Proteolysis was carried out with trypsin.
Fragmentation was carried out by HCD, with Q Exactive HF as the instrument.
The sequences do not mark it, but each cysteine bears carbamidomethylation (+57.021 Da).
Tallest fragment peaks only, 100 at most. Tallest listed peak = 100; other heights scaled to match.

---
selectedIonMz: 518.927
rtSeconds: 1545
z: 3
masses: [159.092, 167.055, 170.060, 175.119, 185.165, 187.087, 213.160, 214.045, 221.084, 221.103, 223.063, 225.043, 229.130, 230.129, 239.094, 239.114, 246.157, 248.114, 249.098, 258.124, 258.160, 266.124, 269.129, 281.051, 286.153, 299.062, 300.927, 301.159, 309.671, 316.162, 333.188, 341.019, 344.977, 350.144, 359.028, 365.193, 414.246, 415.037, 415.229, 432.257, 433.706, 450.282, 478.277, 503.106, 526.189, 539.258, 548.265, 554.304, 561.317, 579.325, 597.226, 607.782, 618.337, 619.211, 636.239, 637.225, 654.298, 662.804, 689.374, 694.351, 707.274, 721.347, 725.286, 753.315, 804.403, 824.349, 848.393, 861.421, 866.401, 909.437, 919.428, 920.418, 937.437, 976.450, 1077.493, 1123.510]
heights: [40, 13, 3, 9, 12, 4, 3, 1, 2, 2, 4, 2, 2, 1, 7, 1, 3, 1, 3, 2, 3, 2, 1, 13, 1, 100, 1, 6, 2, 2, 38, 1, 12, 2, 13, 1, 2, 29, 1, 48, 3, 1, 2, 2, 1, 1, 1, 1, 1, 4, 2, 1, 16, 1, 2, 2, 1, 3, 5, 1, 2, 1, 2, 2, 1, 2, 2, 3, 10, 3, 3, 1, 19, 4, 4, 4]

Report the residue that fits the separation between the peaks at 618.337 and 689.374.
A residue mass of 71.037, that of alanine (A), matches the observed gap of 71.037.

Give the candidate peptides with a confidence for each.
IVQHTN[Deamidated]GDAWVSAR (0.99)

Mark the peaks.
[(159.09, "Imm-W"), (175.12, "y1"), (185.17, "a2"), (213.16, "b2"), (221.10, "internal HT-18"), (229.13, "y2-17"), (230.13, "internal AW-28"), (239.11, "internal HT"), (246.16, "y2"), (258.12, "internal AW"), (258.16, "internal WV-28"), (266.12, "internal QH"), (286.15, "internal WV"), (301.16, "y5-17^2"), (309.67, "y5^2"), (316.16, "y3-17"), (333.19, "y3"), (365.19, "internal VQH"), (414.25, "y4-18"), (415.23, "y4-17"), (432.26, "y4"), (433.71, "b8^2"), (450.28, "a4"), (478.28, "b4"), (561.32, "b5-18"), (579.33, "b5"), (607.78, "y11^2"), (618.34, "y5"), (662.80, "y12-18^2"), (689.37, "y6"), (694.35, "b6"), (721.35, "y13^2"), (804.40, "y7"), (848.39, "b8-18"), (861.42, "y8"), (866.40, "b8"), (909.44, "a9"), (919.43, "b9-18"), (920.42, "b9-17"), (937.44, "b9"), (976.45, "y9"), (1077.49, "y10"), (1123.51, "b10")]

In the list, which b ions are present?
b2, b4, b5, b6, b8, b9 and b10.

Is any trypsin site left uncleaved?
None present.

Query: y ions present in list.
y1, y2, y3, y4, y5, y6, y7, y8, y9, y10, y11 and y13.

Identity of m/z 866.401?
The ion b8 accounts for m/z 866.401: the first 8 residues (IVQHTNGD), charge 1+.